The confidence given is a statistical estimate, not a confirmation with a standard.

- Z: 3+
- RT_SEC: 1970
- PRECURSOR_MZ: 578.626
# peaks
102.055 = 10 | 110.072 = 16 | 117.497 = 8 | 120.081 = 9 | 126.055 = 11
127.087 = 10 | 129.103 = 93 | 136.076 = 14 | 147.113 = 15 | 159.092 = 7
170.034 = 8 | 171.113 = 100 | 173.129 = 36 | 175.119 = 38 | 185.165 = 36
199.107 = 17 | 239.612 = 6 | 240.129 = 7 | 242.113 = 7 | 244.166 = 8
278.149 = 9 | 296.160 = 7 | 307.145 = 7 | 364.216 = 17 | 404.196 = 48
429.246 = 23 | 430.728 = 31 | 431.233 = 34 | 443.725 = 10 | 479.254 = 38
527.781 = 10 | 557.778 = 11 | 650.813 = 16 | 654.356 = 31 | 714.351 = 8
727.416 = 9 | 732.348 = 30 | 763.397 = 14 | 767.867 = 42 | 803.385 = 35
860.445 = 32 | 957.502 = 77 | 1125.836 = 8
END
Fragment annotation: 175.119 = y1 +R, 727.416 = y6, 364.216 = y6²⁺, 557.778 = y9²⁺ +EEE, 650.813 = y10²⁺ +W, 732.348 = y11²⁺ +Y, 767.867 = y12²⁺ +A, 803.385 = y13²⁺ +A, 127.087 = b3-H2O²⁺, 102.055 = imm E, 136.076 = imm Y, 159.092 = imm W
Match: KAAYWEEEPAEVRR
Est. probability: 99%
PTMs: none | Molecular formula: C77H116N22O24 | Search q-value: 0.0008 | From protein: SEC23-interacting protein (SEC23IP, Q9Y6Y8) | Residues: 329-342 | Taxon: Homo sapiens | Neutral mass: 1732.856 Da | Order not fixed by the main ion series: P9-R13

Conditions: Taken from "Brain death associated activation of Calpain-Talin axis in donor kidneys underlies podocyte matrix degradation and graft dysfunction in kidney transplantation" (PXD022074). This one is from Homo sapiens. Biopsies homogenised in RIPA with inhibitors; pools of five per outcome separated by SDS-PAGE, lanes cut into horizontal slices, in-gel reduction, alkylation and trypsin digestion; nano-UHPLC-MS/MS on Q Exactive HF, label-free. The sample: run type: fraction series; material: kidney cortex biopsy, pooled; fraction: gel slice 06. The peptides result from digestion with trypsin. These spectra were measured on Q Exactive HF.